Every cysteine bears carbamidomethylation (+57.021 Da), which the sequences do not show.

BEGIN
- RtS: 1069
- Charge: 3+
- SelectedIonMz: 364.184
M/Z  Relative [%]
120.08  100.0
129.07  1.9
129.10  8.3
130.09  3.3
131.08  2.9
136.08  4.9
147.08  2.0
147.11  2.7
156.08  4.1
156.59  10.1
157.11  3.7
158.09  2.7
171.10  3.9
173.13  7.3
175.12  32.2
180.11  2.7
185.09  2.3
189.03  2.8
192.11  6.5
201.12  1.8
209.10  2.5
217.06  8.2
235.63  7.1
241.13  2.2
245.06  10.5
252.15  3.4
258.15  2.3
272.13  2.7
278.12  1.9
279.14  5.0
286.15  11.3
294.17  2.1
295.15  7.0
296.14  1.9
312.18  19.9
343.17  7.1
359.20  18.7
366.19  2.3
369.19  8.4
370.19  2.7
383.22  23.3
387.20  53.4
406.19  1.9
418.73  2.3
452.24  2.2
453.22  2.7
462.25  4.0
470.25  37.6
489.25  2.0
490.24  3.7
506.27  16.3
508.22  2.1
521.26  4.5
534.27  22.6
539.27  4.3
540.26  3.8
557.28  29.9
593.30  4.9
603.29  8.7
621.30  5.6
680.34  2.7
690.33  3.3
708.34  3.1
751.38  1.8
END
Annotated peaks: 175.12 y1 +R | 312.18 y2 +H | 156.59 y2 2+ | 383.22 y3 +A | 192.11 y3 2+ | 470.25 y4 +S | 235.63 y4 2+ | 557.28 y5 +S | 279.14 y5 2+ | 286.15 b2 +RE | 387.20 b3 +T | 534.27 b4 +F | 621.30 b5 +S | 708.34 b6 +S | 157.11 y1-H2O | 158.09 y1-NH3 | 294.17 y2-H2O | 295.15 y2-NH3 | 366.19 y3-NH3 | 452.24 y4-H2O | 453.22 y4-NH3 | 539.27 y5-H2O | 540.26 y5-NH3 | 369.19 b3-H2O | 603.29 b5-H2O | 690.33 b6-H2O | 359.20 a3 | 506.27 a4 | 593.30 a5 | 680.34 a6 | 209.10 AH internal | 278.12 SAH-H2O internal | 296.14 SAH internal | 120.08 immonium F
Best match: RETFSSAHR (very strong, 99%)
Modified residues: none
Theoretical neutral mass: 1089.5316 Da
Explained intensity: 81%
Bonds covered: 7 of 8
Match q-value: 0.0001
Observed mass: 1089.530 Da
Residues the ladder does not order: R1-E2

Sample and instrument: The sample material stems from Bombyx mori. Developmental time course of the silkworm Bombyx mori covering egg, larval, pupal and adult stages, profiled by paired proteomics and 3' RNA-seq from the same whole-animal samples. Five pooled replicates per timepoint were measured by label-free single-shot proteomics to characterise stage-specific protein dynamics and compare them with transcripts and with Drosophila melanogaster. Sample conditions: material: whole animal; time: egg, freshly laid (white); stage: egg. The protease here was trypsin. Data were collected with HCD fragmentation on Orbitrap Exploris 480.